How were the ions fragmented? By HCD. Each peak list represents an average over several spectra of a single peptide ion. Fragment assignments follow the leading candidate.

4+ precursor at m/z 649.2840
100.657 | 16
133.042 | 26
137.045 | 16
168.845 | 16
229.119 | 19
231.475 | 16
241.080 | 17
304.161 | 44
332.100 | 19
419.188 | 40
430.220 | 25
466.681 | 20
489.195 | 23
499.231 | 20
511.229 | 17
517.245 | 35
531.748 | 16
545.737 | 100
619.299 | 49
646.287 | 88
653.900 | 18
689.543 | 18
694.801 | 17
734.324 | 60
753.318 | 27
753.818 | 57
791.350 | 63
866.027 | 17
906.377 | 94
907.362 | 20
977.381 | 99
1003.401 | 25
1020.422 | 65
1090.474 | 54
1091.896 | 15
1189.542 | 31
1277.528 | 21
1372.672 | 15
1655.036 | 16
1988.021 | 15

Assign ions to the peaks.
y2 at 304.161, y3 at 419.188, y5 at 619.299, y6 at 734.324, y7 at 791.350, b3 at 430.220, b4 at 517.245, b5 at 646.287, b8 at 977.381, b9 at 1090.474, b10 at 1189.542, b4-H2O at 499.231, int. VE at 229.119, int. C[+57.0215]GN at 332.100, immonium C(cam) at 133.042

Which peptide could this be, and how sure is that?
[+144.1021]-GNNSEC[+57.0215]GNIVEEQNNGDSLDER (confidence 99%)